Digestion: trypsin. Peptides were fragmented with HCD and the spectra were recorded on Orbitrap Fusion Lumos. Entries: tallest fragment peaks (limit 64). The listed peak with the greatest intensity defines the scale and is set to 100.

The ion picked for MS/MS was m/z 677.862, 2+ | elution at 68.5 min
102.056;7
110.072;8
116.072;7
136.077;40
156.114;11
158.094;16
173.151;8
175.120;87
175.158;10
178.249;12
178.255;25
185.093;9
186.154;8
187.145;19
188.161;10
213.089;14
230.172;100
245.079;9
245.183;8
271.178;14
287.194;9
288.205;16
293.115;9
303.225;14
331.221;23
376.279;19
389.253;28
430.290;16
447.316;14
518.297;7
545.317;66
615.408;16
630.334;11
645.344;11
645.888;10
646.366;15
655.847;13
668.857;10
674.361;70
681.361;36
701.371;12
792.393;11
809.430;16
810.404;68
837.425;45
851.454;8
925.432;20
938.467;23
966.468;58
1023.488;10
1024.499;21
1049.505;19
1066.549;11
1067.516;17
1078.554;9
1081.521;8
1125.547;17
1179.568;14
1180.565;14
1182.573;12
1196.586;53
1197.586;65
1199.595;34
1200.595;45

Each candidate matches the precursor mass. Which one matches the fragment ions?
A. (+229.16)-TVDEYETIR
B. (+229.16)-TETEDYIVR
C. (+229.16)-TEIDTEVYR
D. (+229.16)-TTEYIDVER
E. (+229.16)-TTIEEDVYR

A, i.e. (+229.16)-TVDEYETIR. Series b and y, matched ions: 15 for A, 4 for B, 3 for C, 3 for D and 3 for E.

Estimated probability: 99%
Explained peaks: 102.06 is immonium E, 136.08 is immonium Y, 158.09 is y1-NH3, 175.12 is y1, 230.17 is cleaved tag, 245.08 is internal-DE, 271.18 is y2-NH3, 288.21 is y2, 293.12 is internal-EY, 303.23 is a1, 331.22 is b1, 389.25 is y3, 430.29 is b2, 518.30 is y4, 545.32 is b3, 646.37 is a4, 668.86 is precursor-H2O²⁺, 674.36 is b4, 681.36 is y5, 792.39 is y6-H2O, 809.43 is a5, 810.40 is y6, 837.43 is b5, 925.43 is y7, 938.47 is a6, 966.47 is b6, 1024.50 is y8, 1049.51 is b7-H2O, 1067.52 is b7